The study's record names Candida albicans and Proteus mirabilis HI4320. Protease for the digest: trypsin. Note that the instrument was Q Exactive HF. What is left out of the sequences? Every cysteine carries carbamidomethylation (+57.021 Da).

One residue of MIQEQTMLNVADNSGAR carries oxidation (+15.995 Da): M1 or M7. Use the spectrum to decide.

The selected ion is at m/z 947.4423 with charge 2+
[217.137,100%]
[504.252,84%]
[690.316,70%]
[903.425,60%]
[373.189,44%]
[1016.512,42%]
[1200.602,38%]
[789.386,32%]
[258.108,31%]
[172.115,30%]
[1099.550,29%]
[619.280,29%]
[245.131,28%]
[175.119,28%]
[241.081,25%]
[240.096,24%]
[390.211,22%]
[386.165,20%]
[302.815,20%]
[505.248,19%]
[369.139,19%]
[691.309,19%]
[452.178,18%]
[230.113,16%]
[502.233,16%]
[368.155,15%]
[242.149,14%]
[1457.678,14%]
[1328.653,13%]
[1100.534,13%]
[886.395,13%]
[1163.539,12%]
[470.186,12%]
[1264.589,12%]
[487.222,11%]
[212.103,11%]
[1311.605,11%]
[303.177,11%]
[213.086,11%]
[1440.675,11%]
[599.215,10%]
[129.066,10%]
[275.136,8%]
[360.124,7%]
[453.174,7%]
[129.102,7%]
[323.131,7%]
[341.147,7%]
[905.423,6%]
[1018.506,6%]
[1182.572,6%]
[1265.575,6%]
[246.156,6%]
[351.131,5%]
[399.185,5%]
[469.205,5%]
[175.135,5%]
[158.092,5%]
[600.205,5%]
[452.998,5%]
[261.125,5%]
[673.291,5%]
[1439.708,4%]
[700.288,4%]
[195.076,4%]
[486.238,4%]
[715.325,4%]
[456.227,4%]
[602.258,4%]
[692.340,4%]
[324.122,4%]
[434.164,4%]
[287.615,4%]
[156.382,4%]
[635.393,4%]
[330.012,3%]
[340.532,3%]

Ion(s) b2 at 245.131, b4 at 502.233 and y11 at 1163.539: match for M7, no match for M1. The location is M7: MIQEQTM(+15.99)LNVADNSGAR.

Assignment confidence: 99%
Labelled peaks:
a2: 217.14
y5: 504.25
y7: 690.32
y9: 903.43
b3: 373.19
y10: 1016.51
y12-CH4SO: 1200.60
y8: 789.39
int QE: 258.11
y11-CH4SO: 1099.55
y6: 619.28
b2: 245.13
y1: 175.12
int QE-H2O: 240.10
y4: 390.21
int QEQ: 386.17
int QT: 230.11
b4: 502.23
int QEQ-H2O: 368.16
int IQ: 242.15
y13-CH4SO: 1328.65
y9-NH3: 886.40
y11: 1163.54
y12: 1264.59
y5-NH3: 487.22
int QT-H2O: 212.10
y3: 303.18
b13-CH4SO: 1440.68
int GA: 129.07
y2: 246.16
y1-NH3: 158.09
int M(+15.99)L: 261.13
y7-NH3: 673.29
y5-H2O: 486.24
y6-NH3: 602.26